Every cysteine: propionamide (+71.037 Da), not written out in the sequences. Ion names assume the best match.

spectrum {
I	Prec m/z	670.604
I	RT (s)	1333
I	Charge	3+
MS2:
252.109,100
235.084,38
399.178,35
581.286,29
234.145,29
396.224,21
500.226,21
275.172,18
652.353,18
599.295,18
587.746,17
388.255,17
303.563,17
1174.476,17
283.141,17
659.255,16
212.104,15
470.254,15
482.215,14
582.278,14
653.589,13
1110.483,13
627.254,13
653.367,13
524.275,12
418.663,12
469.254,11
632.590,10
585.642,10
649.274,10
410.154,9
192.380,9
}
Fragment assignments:
mz,ion
234.15,y2 +SK
283.14,y5^2+ +EAM
1174.48,y10
587.75,y10^2+
632.59,y17^3+
252.11,b2 +NH
418.66,b8^2+
399.18,y7-H2O^2+
1110.48,y10-CH4SO
235.08,b2-NH3
410.15,b8-NH3^2+
649.27,parent-CH4SO^3+
Ranking:
- NHGESSHSPDM[Oxidation]SYEAMSK | low, 45%
- NHGESSHSPDMSYEAM[Oxidation]SK | very low, 15%
The site of the modification is ambiguous.

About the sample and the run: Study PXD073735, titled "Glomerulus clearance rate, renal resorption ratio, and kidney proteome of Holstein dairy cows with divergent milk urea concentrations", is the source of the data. The sample comes from Bos taurus. The sample: strain: German Holstein; material: kidney cortex and medulla; medium: total mixed ration, 15% crude protein. enzyme=trypsin. Instrument for these spectra: Q Exactive HF.